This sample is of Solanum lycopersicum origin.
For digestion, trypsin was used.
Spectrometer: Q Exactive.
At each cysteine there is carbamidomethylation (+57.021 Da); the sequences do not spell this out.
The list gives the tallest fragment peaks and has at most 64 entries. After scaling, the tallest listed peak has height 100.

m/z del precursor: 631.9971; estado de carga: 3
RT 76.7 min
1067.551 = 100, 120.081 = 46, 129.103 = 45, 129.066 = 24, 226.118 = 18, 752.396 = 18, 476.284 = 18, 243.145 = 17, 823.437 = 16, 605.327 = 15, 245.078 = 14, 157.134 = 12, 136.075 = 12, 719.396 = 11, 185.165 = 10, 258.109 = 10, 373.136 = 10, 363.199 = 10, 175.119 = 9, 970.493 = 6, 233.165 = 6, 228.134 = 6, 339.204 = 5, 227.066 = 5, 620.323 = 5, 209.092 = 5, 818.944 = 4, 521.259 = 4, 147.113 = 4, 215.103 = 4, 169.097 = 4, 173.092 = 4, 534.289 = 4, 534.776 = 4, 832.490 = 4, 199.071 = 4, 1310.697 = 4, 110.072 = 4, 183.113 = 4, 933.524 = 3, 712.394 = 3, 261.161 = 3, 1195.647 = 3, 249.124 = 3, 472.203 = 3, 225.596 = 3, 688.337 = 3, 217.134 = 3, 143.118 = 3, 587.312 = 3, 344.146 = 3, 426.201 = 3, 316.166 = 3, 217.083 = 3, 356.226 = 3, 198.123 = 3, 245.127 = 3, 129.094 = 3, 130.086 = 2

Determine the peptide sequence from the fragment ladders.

The neutral mass of the precursor (m/z 631.9971, 3+) is 1892.969 Da.

y fragments, read from the C-terminus, starting with one water and one proton (19.018):
y1 175.119: +156.101 = R
y3 363.199: +188.080 = perhaps G + M, or S + T (order unknown)
y4 476.284: +113.085 = L/I
y5 605.327: +129.043 = E
y6 752.396: +147.069 = F
y7 823.437: +71.041 = A
y8 970.493: +147.056 = F
y9 1067.551: +97.058 = P
y10 1195.647: +128.096 = K
Final y -> MH+: 698.33 = a gap (residues unknown)

b ions: N-terminus first, starting mass one proton (1.007):
b? 129.066: +128.059 = perhaps Q, or A + G (order unknown)
b? 258.109: +129.043 = E
b? 373.136: +115.027 = D
b? 472.203: +99.067 = V

b 472.203 plus y 1195.647 differs from the neutral mass plus two protons by 227.13 = perhaps A + R, or L/I + N, or Q + V (order unknown)

Combined: (128.059 Da)EDV(227.13 Da)KPFAFEL(188.080 Da)R. These steps give only the mass of each gap. Mass does not tell L from I, so L stands for either.

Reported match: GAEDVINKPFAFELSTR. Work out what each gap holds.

128.059 = GA (calculated 128.059)
227.13 = IN (calculated 227.127)
188.080 = ST (calculated 188.080)
Total: 1892.963 Da calculated, 1892.969 Da from the precursor.

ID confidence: confident, 99%
Peak annotations: 120.081 = imm. F, 129.066 = b2, 175.119 = y1, 215.103 = int. DV, 217.083 = int. ED-28, 217.134 = int. PF-28, 227.066 = int. ED-18, 228.134 = int. IN, 243.145 = int. NK, 245.078 = int. ED, 245.127 = int. PF, 258.109 = b3, 316.166 = int. PFA, 344.146 = int. EDV, 363.199 = y3, 373.136 = b4, 472.203 = b5, 476.284 = y4, 587.312 = y5-18, 605.327 = y5, 752.396 = y6, 818.944 = y14(2+), 823.437 = y7, 970.493 = y8, 1067.551 = y9, 1195.647 = y10